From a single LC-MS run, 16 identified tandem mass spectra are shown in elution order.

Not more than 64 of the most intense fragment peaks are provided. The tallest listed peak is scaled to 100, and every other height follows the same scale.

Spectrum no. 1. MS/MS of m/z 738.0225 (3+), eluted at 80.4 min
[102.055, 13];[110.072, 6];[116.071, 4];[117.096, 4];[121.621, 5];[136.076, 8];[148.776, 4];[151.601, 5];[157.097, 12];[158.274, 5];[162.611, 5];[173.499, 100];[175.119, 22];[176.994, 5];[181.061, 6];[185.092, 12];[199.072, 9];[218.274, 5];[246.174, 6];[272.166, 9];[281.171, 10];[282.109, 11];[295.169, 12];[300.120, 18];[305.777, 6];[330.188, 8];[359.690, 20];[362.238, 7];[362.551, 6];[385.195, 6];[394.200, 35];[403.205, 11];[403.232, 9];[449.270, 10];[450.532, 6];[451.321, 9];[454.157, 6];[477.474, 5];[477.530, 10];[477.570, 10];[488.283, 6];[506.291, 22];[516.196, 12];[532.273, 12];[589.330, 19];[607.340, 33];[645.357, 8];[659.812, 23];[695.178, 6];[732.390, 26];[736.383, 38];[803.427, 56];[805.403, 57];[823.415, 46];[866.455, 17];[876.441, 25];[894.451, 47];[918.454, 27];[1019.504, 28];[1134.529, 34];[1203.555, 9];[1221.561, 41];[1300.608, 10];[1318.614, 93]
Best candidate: (+304.21)-GSGTESAPSDTDASLEVER (secure, 99%)
PTMs: a TMTpro tag on the N-terminus | Formula: C83[13C]7H147N23[15N]2O39 | Theoretical neutral mass: 2211.0464 Da | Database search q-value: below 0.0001 | Protein match: Tectonin beta-propeller repeat-containing protein 1 (Tecpr1, Q80VP0) | Protein's organism: Mus musculus
Fragment assignments: 175.12 is y1; 403.23 is y3; 532.27 is y4; 645.36 is y5; 732.39 is y6; 803.43 is y7; 918.45 is y8; 1019.50 is y9; 1134.53 is y10; 1221.56 is y11; 1318.61 is y12; 659.81 is y12^2+; 362.24 is b1; 449.27 is b2; 506.29 is b3; 607.34 is b4; 736.38 is b5; 823.42 is b6; 894.45 is b7; 1203.56 is y11-H2O; 1300.61 is y12-H2O; 488.28 is b3-H2O; 589.33 is b4-H2O; 805.40 is b6-H2O; 876.44 is b7-H2O; 866.46 is a7; 157.10 is int PS-CO; 185.09 is int PS; 282.11 is int PSD-H2O; 300.12 is int PSD; 516.20 is int PSDTD; 102.06 is imm(E)

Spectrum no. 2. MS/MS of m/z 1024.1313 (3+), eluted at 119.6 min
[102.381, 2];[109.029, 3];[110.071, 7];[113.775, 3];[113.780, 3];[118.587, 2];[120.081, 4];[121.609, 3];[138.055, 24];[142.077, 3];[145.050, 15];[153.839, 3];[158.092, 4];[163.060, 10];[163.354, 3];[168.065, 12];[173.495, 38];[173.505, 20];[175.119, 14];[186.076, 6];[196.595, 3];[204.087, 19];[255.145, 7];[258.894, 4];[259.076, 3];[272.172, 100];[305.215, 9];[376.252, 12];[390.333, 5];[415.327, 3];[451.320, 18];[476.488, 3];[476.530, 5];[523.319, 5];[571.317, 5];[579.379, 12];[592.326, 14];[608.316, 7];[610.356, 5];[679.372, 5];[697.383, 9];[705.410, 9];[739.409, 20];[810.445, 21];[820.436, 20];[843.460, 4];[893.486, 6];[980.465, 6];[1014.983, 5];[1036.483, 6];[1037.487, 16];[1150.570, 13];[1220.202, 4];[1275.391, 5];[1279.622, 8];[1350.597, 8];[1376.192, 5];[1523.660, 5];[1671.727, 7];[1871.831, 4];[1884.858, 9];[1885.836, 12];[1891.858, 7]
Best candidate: (+304.21)-GTELDC(+57.02)GIETDSGTDEEM(+15.99)AC(+57.02)QK(+304.21) (secure, 99%)
PTMs: a TMTpro tag on the N-terminus, carbamidomethylation on C6, oxidation on M18, carbamidomethylation on C20 and a TMTpro tag on K22 | Formula: C110[13C]14H202N28[15N]4O51S3 | Theoretical neutral mass: 3069.3710 Da | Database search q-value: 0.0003 | Protein match: Caspase-3 (Casp3, P70677) | Protein's organism: Mus musculus
Fragment assignments: 451.32 is y1; 579.38 is y2; 739.41 is y3; 810.45 is y4; 592.33 is b3; 705.41 is b4; 820.44 is b5; 980.47 is b6; 1037.49 is b7; 1150.57 is b8; 1279.62 is b9; 893.49 is y5-CH4SO; 305.22 is cleaved tag
Probably mixed in: (+304.21)-AFSSPQEEEEAGFTGR, 2+, precursor 1023.49. Ions: 175.12 is y1; 523.32 is b2; 608.32 is y6; 610.36 is b3; 697.38 is b4; 1523.66 is y14

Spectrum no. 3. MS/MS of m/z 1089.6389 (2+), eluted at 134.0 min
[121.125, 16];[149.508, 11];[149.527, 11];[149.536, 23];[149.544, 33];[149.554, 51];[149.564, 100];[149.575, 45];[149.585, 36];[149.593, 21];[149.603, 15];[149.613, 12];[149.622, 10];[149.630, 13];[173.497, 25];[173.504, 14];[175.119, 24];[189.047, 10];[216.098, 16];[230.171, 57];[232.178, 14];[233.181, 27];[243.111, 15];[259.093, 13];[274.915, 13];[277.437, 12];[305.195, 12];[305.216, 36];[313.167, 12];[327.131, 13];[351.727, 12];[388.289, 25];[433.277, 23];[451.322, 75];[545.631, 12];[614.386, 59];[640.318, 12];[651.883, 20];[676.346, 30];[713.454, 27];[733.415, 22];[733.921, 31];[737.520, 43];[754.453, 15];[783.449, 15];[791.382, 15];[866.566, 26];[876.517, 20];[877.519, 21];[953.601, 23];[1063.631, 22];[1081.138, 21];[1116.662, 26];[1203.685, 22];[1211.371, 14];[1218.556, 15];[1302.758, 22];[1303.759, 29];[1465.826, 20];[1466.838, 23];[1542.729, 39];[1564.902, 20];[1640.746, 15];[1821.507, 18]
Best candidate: (+304.21)-K(+304.21)ESYSVYVYK(+304.21) (secure, 99%)
PTMs: a TMTpro tag on the N-terminus, a TMTpro tag on K1 and a TMTpro tag on K10 | Formula: C84[13C]21H163N15[15N]6O27 | Theoretical neutral mass: 2177.2554 Da | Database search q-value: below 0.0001
Fragment assignments: 451.32 is y1; 614.39 is y2; 713.45 is y3; 876.52 is y4; 737.52 is b1; 866.57 is b2; 953.60 is b3; 1116.66 is b4; 1203.69 is b5; 1302.76 is b6; 651.88 is b6^2+; 1465.83 is b7; 733.42 is b7^2+; 1564.90 is b8; 1081.14 is precursor-NH3^2+; 305.22 is cleaved tag; 733.92 is b7^2+ M+1; 877.52 is y4 M+1; 1303.76 is b6 M+1; 1466.84 is b7 M+1

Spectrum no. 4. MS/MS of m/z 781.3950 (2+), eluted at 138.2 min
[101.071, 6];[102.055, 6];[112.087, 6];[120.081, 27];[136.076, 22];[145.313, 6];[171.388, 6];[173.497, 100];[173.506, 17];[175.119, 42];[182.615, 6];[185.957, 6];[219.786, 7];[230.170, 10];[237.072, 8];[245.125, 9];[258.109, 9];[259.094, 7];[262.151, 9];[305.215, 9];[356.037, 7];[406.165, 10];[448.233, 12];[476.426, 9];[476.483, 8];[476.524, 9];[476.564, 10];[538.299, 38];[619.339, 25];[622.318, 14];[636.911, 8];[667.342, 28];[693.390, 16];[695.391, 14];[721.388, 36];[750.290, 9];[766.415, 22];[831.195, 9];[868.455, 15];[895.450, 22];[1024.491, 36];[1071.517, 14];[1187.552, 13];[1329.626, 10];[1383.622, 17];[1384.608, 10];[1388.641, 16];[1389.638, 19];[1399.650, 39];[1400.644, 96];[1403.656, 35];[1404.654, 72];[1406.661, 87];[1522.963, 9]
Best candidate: (+304.21)-GEQFEEYLSR (secure, 99%)
PTMs: a TMTpro tag on the N-terminus | Formula: C63[13C]7H105N15[15N]2O23 | Theoretical neutral mass: 1560.7745 Da | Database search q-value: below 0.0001 | Protein match: Kelch domain-containing protein 4 (Klhdc4, Q921I2) | Protein's organism: Mus musculus
Fragment assignments: 175.12 is y1; 262.15 is y2; 538.30 is y4; 667.34 is y5; 1071.52 is y8; 619.34 is b3; 895.45 is b5; 1024.49 is b6; 1187.55 is b7; 245.13 is y2-NH3; 101.07 is imm(Q); 102.06 is imm(E); 112.09 is imm(R-NH3); 120.08 is imm(F); 136.08 is imm(Y); 305.22 is cleaved tag

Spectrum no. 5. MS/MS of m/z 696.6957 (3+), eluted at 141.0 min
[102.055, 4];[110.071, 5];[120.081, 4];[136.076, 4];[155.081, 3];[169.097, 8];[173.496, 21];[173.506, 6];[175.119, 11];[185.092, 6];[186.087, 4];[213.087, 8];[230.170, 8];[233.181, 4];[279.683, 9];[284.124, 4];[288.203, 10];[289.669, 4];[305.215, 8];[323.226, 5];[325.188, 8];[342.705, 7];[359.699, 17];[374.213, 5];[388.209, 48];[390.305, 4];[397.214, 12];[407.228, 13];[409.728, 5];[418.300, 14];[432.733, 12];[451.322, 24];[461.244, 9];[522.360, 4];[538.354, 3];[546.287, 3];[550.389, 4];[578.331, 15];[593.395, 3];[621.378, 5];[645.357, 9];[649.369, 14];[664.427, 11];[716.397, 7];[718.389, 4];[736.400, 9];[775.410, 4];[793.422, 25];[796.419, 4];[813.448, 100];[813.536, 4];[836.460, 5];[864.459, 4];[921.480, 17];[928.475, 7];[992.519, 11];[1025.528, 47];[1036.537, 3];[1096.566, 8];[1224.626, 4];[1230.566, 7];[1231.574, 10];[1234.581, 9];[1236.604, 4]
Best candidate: (+304.21)-LC(+57.02)ASGAGAAPDPAVEEIR (secure, 99%)
PTMs: a TMTpro tag on the N-terminus and carbamidomethylation on C2 | Formula: C82[13C]7H147N23[15N]2O30S | Theoretical neutral mass: 2087.0642 Da | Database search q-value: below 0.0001 | Protein match: Cytosolic Fe-S cluster assembly factor NUBP1 (Nubp1, Q9R060) | Protein's organism: Mus musculus
Fragment assignments: 175.12 is y1; 288.20 is y2; 546.29 is y4; 645.36 is y5; 716.40 is y6; 813.45 is y7; 407.23 is y7^2+; 928.48 is y8; 1025.53 is y9; 1096.57 is y10; 1224.63 is y12; 418.30 is b1; 578.33 is b2; 649.37 is b3; 736.40 is b4; 793.42 is b5; 864.46 is b6; 921.48 is b7; 992.52 is b8; 796.42 is y7-NH3; 718.39 is b4-H2O; 775.41 is b5-H2O; 390.31 is a1; 621.38 is a3; 836.46 is a6; 169.10 is int AP; 185.09 is int PD-CO; 186.09 is int GAG; 213.09 is int PD; 284.12 is int APD; 102.06 is imm(E); 305.22 is cleaved tag

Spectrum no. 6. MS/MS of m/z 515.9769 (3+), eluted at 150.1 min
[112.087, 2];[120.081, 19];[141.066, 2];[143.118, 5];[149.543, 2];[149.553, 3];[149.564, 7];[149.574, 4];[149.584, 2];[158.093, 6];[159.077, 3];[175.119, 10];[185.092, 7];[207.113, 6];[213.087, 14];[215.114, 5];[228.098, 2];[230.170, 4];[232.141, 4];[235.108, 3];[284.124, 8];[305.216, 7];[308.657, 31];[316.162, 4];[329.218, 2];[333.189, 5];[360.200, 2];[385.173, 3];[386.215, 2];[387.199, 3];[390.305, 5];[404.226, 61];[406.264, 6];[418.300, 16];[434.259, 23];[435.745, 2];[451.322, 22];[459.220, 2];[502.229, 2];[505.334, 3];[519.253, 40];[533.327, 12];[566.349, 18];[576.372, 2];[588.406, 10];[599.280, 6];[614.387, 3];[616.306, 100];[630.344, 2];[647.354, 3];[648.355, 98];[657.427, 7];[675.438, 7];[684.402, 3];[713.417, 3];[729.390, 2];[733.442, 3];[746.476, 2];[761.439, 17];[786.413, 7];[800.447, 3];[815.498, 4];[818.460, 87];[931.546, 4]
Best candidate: (+304.21)-IVASASFDK(+304.21) (secure, 99%)
PTMs: a TMTpro tag on the N-terminus and a TMTpro tag on K9 | Formula: C58[13C]14H118N12[15N]4O20 | Theoretical neutral mass: 1544.9059 Da | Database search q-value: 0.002 | Protein match: Notchless protein homolog 1 (Nle1, Q8VEJ4) | Protein's organism: Mus musculus
Fragment assignments: 451.32 is y1; 566.35 is y2; 713.42 is y3; 800.45 is y4; 418.30 is b1; 588.41 is b3; 675.44 is b4; 746.48 is b5; 657.43 is b4-H2O; 815.50 is b6-H2O; 390.31 is a1; 120.08 is imm(F); 305.22 is cleaved tag

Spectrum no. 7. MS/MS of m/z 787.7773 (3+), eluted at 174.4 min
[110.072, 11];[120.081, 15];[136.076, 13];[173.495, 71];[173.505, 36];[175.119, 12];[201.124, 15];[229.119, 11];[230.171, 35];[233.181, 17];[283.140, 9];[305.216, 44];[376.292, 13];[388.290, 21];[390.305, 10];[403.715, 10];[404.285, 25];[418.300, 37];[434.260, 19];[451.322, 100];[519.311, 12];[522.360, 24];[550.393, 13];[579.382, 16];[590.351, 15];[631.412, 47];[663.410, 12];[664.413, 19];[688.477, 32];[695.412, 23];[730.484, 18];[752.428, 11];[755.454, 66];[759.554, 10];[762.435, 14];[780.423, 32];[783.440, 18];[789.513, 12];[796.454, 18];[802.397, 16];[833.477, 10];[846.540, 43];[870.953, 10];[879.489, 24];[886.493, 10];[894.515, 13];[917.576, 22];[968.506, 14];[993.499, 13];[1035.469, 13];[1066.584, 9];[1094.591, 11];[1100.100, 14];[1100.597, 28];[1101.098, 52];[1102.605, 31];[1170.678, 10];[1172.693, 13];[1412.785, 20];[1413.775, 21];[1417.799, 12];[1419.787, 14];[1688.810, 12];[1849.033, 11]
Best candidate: (+304.21)-LGDLK(+304.21)EEGDVMDK(+304.21) (probable, 90%)
PTMs: a TMTpro tag on the N-terminus, a TMTpro tag on K5 and a TMTpro tag on K13 | Formula: C84[13C]21H176N18[15N]6O33S | Theoretical neutral mass: 2360.3079 Da | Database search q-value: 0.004 | Protein match: Pumilio homolog 1 (Pum1, Q80U78) | Protein's organism: Mus musculus
Fragment assignments: 451.32 is y1; 796.45 is y4; 968.51 is y6; 886.49 is y10^2+; 418.30 is b1; 590.35 is b3; 783.44 is b9^2+; 390.31 is a1; 305.22 is cleaved tag

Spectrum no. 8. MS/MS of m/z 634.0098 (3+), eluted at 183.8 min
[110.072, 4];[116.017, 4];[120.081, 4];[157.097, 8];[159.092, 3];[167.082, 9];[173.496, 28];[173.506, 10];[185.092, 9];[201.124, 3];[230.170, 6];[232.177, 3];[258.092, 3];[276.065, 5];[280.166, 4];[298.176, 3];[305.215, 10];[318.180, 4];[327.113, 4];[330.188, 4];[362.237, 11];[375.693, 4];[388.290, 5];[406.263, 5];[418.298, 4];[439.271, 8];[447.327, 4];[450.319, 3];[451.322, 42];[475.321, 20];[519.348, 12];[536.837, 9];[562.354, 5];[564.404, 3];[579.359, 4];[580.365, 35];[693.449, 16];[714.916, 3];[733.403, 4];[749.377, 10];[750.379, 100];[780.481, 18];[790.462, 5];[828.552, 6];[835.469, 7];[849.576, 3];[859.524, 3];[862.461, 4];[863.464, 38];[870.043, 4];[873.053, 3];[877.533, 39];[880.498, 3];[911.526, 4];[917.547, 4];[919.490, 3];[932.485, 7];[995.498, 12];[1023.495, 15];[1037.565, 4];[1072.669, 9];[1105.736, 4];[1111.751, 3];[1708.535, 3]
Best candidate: (+304.21)-GLC(+57.02)DLC(+57.02)PSLEK(+304.21) (secure, 99%)
PTMs: a TMTpro tag on the N-terminus, carbamidomethylation on C3, carbamidomethylation on C6 and a TMTpro tag on K11 | Formula: C69[13C]14H140N16[15N]4O25S2 | Theoretical neutral mass: 1899.0091 Da | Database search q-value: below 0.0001
Fragment assignments: 451.32 is y1; 580.37 is y2; 693.45 is y3; 780.48 is y4; 877.53 is y5; 439.27 is y5^2+; 1037.57 is y6; 362.24 is b1; 475.32 is b2; 750.38 is b4; 863.46 is b5; 1023.50 is b6; 562.35 is y2-H2O; 859.52 is y5-H2O; 447.33 is a2; 835.47 is a5; 995.50 is a6; 157.10 is int PS-CO; 167.08 is int PS-H2O; 185.09 is int PS; 201.12 is int SL; 258.09 is int C(+57.02)P; 276.07 is int C(+57.02)D; 280.17 is int PSL-H2O; 298.18 is int PSL; 305.22 is cleaved tag

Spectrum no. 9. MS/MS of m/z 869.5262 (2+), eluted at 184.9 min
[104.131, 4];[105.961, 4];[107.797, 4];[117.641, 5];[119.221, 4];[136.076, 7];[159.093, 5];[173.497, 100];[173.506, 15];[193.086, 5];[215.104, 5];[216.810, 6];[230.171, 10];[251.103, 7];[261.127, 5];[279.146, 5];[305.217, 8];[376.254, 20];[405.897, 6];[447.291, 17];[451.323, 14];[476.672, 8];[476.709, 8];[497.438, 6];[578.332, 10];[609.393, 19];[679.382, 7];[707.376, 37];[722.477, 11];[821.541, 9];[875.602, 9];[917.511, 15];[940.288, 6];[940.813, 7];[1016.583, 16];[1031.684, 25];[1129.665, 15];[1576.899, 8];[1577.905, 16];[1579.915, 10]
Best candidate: (+304.21)-AAMEPIVISAK(+304.21) (secure, 99%)
PTMs: a TMTpro tag on the N-terminus and a TMTpro tag on K11 | Formula: C66[13C]14H138N14[15N]4O21S | Theoretical neutral mass: 1737.0356 Da | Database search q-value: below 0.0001 | Protein match: Talin-1 (Tln1, P26039) | Protein's organism: Mus musculus
Fragment assignments: 451.32 is y1; 609.39 is y3; 722.48 is y4; 821.54 is y5; 1031.68 is y7; 376.25 is b1; 447.29 is b2; 578.33 is b3; 707.38 is b4; 917.51 is b6; 1016.58 is b7; 1129.67 is b8; 679.38 is a4; 305.22 is cleaved tag

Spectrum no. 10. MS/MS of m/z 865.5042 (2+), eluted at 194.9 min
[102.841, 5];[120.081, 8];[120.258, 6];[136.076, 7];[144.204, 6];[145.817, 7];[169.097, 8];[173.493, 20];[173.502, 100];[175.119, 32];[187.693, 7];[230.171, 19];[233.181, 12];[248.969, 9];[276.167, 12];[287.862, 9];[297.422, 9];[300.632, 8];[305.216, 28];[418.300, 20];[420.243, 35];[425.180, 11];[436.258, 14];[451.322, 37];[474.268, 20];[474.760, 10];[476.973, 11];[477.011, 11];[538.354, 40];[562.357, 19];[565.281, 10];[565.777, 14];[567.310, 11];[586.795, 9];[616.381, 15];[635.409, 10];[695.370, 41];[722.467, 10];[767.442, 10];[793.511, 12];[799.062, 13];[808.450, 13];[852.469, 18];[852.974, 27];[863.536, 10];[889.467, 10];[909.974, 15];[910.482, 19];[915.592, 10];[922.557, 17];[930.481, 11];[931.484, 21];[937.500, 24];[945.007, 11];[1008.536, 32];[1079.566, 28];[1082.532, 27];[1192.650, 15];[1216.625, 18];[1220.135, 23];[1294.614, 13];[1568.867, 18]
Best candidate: (+304.21)-DFQIEAAISK(+304.21) (secure, 99%)
PTMs: a TMTpro tag on the N-terminus and a TMTpro tag on K10 | Formula: C66[13C]14H130N14[15N]4O23 | Theoretical neutral mass: 1728.9907 Da | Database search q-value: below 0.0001 | Protein match: Very long-chain specific acyl-CoA dehydrogenase, mitochondrial (Acadvl, P50544) | Protein's organism: Mus musculus
Fragment assignments: 451.32 is y1; 538.35 is y2; 722.47 is y4; 793.51 is y5; 922.56 is y6; 420.24 is b1; 567.31 is b2; 695.37 is b3; 808.45 is b4; 937.50 is b5; 1008.54 is b6; 1079.57 is b7; 1192.65 is b8; 120.08 is imm(F); 305.22 is cleaved tag

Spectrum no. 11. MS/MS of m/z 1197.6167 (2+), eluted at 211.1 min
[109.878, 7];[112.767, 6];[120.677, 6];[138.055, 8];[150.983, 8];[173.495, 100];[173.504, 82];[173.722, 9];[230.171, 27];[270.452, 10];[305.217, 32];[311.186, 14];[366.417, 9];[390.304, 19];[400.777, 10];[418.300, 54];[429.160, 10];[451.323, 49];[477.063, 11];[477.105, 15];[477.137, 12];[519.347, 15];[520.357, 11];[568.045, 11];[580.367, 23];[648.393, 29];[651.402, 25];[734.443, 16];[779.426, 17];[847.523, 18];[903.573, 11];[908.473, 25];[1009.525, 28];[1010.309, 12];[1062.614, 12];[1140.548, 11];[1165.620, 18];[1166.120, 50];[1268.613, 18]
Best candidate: (+304.21)-LTEMETMQSQLM(+15.99)AEK(+304.21) (probable, 90%) or (+304.21)-LTEMETM(+15.99)QSQLMAEK(+304.21) (outside chance, 5%)
PTMs: a TMTpro tag on the N-terminus, oxidation on M12 and a TMTpro tag on K15 | Formula: C88[13C]14H174N20[15N]4O34S3 | Theoretical neutral mass: 2393.2138 Da | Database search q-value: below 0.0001 | Protein match: Myosin-9 (Myh9, Q8VDD5) | Protein's organism: Mus musculus
Fragment assignments (best match): 451.32 is y1; 580.37 is y2; 651.40 is y3; 418.30 is b1; 519.35 is b2; 648.39 is b3; 779.43 is b4; 908.47 is b5; 1009.53 is b6; 1140.55 is b7; 1268.61 is b8; 734.44 is y4-CH4SO; 847.52 is y5-CH4SO; 1062.61 is y7-CH4SO; 390.30 is a1; 1165.62 is precursor-CH4SO^2+; 305.22 is cleaved tag

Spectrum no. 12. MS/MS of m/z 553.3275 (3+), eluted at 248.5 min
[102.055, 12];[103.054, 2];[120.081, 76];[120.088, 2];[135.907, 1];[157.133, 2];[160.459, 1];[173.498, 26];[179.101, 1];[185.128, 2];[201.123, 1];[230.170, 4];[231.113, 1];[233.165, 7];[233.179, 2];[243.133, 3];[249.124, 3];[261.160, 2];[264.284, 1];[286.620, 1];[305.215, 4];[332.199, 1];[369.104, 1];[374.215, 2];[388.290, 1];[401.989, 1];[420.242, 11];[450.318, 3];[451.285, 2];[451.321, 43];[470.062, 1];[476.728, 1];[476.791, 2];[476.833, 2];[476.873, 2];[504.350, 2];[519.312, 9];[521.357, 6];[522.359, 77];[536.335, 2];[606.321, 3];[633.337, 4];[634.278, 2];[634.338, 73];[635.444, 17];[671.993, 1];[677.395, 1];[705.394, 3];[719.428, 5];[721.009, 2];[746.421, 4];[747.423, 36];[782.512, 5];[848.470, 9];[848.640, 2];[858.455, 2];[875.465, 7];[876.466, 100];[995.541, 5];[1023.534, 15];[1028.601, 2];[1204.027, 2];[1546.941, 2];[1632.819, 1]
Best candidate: (+304.21)-DVDLEFLAK(+304.21) (secure, 99%)
PTMs: a TMTpro tag on the N-terminus and a TMTpro tag on K9 | Formula: C64[13C]14H126N12[15N]4O22 | Theoretical neutral mass: 1656.9584 Da | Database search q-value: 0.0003 | Protein match: Transitional endoplasmic reticulum ATPase (Vcp, Q01853) | Protein's organism: Mus musculus
Fragment assignments: 451.32 is y1; 522.36 is y2; 635.44 is y3; 782.51 is y4; 420.24 is b1; 519.31 is b2; 634.34 is b3; 747.42 is b4; 876.47 is b5; 1023.53 is b6; 504.35 is y2-H2O; 858.46 is b5-H2O; 719.43 is a4; 848.47 is a5; 995.54 is a6; 157.13 is int LA-CO; 185.13 is int LA; 233.17 is int FL-CO; 243.13 is int LE; 261.16 is int FL; 332.20 is int FLA; 102.06 is imm(E); 120.08 is imm(F); 305.22 is cleaved tag

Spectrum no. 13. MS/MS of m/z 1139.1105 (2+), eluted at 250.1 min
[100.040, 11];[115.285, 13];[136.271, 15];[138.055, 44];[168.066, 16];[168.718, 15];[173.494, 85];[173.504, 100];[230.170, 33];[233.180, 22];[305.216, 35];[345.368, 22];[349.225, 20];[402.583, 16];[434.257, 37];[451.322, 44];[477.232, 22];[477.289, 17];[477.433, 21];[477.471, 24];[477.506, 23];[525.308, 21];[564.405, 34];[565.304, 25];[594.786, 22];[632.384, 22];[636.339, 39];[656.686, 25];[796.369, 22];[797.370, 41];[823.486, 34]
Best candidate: (+304.21)-EMAC(+57.02)PYSVLVSGDIK(+304.21) (secure, 99%)
PTMs: a TMTpro tag on the N-terminus, carbamidomethylation on C4 and a TMTpro tag on K15 | Formula: C88[13C]14H167N19[15N]4O30S2 | Theoretical neutral mass: 2276.2042 Da | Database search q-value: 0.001 | Protein match: Protein FAM98B (Fam98b, Q80VD1) | Protein's organism: Mus musculus
Fragment assignments: 451.32 is y1; 564.41 is y2; 823.49 is y5; 434.26 is b1; 565.30 is b2; 636.34 is b3; 796.37 is b4; 305.22 is cleaved tag

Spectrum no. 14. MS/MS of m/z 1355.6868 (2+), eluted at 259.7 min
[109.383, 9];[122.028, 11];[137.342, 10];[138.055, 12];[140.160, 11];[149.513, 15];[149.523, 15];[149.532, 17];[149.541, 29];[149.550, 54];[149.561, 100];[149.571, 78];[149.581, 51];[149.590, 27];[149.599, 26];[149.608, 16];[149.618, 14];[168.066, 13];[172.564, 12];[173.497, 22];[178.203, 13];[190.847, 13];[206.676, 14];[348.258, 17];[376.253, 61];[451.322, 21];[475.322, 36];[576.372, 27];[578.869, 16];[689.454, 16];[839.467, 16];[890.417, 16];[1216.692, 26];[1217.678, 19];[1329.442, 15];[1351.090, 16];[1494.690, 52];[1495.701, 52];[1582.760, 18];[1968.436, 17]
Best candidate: (+304.21)-AVTLQGNLDPC(+57.02)ALYASEEEIGR (probable, 90%)
PTMs: a TMTpro tag on the N-terminus and carbamidomethylation on C11 | Formula: C110[13C]7H189N29[15N]2O40S | Theoretical neutral mass: 2709.3604 Da | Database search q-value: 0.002 | Protein match: Uroporphyrinogen decarboxylase (Urod, P70697) | Protein's organism: Mus musculus
Fragment assignments: 890.42 is y8; 1494.69 is y13; 376.25 is b1; 475.32 is b2; 576.37 is b3; 689.45 is b4; 1216.69 is b9; 348.26 is a1; 1495.70 is y13 M+1

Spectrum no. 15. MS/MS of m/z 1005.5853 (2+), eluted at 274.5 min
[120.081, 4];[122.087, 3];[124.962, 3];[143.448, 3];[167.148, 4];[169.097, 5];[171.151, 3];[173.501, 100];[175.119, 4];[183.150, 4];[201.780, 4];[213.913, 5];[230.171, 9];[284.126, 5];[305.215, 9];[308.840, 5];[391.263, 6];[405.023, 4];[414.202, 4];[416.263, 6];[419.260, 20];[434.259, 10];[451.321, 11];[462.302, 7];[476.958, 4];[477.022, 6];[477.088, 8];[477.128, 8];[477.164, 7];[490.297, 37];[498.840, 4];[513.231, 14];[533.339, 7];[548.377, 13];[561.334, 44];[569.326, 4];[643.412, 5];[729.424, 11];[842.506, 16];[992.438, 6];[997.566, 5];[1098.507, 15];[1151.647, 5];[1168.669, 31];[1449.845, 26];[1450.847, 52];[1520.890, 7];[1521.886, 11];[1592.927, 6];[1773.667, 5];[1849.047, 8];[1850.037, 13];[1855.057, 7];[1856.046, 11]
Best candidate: (+304.21)-NAAPALPATLGALEQLR (probable, 90%)
PTMs: a TMTpro tag on the N-terminus | Formula: C83[13C]7H153N23[15N]2O26 | Theoretical neutral mass: 2009.1594 Da | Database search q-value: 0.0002 | Protein match: Procollagen galactosyltransferase 1 (Colgalt1, Q8K297) | Protein's organism: Mus musculus
Fragment assignments: 175.12 is y1; 416.26 is y3; 1168.67 is y11; 1449.85 is y14; 1520.89 is y15; 419.26 is b1; 490.30 is b2; 561.33 is b3; 729.42 is b5; 842.51 is b6; 1151.65 is y11-NH3; 391.26 is a1; 462.30 is a2; 533.34 is a3; 305.22 is cleaved tag; 1521.89 is y15 M+1

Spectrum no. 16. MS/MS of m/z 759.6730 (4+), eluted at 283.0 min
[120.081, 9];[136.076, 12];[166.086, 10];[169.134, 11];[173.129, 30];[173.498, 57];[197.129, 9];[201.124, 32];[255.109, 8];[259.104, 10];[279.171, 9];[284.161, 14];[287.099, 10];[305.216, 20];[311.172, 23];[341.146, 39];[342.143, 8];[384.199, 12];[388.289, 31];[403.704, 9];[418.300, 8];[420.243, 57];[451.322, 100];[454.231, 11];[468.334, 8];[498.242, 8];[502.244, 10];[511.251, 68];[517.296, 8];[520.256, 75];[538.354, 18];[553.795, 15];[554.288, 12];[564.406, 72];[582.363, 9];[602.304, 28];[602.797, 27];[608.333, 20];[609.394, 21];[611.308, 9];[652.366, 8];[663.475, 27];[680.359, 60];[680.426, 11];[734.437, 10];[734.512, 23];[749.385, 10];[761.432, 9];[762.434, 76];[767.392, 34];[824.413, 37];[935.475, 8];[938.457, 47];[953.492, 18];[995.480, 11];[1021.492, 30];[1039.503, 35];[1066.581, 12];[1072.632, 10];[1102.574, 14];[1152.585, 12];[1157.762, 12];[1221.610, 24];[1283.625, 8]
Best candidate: (+42.01)-ASEK(+304.21)PQDLMVTC(+57.02)TAPVNIAVIK(+304.21) (probable, 90%)
PTMs: acetylation on the N-terminus, a TMTpro tag on K4, carbamidomethylation on C12 and a TMTpro tag on K22 | Formula: C121[13C]14H229N29[15N]4O40S2 | Theoretical neutral mass: 3034.6692 Da | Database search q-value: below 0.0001 | Protein match: Diphosphomevalonate decarboxylase (Mvd, Q99JF5) | Protein's organism: Mus musculus
Fragment assignments: 451.32 is y1; 564.41 is y2; 663.48 is y3; 734.51 is y4; 1157.76 is y8; 762.43 is b4; 1102.57 is b7; 608.33 is b8^2+; 734.44 is a4; 311.17 is int PVN; 341.15 is int PQD; 454.23 is int PQDL; 305.22 is cleaved tag
Probably mixed in: (+304.21)-FLDEGSLC(+57.02)GLSIAASK(+304.21), 3+, precursor 759.42. Ions: 538.35 is y2; 609.39 is y3; 680.43 is y4; 953.49 is b6; 1066.58 is b7; 1283.63 is b9

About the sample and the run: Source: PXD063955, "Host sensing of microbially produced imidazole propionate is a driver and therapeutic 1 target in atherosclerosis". The sample was sourced from Mus musculus. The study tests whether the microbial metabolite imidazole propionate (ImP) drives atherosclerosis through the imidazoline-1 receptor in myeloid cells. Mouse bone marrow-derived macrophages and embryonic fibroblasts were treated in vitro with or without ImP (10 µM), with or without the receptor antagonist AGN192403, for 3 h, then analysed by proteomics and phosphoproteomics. Protease: trypsin. Mass spectrometer: Orbitrap Fusion. Fragmentation method: HCD.